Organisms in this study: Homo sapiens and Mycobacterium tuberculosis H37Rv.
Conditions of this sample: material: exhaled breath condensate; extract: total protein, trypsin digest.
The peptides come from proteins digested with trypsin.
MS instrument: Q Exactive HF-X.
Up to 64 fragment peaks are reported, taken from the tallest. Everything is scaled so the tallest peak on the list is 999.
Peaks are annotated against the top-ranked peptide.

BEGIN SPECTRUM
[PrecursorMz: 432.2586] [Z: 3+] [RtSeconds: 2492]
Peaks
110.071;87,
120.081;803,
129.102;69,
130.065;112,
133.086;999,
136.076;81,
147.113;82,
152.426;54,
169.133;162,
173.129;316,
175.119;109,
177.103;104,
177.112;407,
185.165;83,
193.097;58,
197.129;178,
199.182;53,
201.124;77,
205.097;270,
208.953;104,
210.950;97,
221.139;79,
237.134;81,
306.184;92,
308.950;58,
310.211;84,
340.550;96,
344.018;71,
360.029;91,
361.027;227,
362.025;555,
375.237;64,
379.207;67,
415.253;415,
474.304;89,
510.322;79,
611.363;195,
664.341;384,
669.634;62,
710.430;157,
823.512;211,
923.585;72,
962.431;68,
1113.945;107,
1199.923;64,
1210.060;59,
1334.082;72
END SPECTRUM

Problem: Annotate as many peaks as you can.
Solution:
175.12,y1 +R
375.24,y3 +VT
474.30,y4 +V
611.36,y5 +H
306.18,y5++
710.43,y6 +V
823.51,y7 +I
510.32,y9++ +PV
340.55,y9+++
205.10,b2 +FG
177.10,a2
310.21,internal-PVI
110.07,Imm-H
120.08,Imm-F

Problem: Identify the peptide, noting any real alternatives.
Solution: FGAPVIVHVVTR
Confidence in the match: 0.99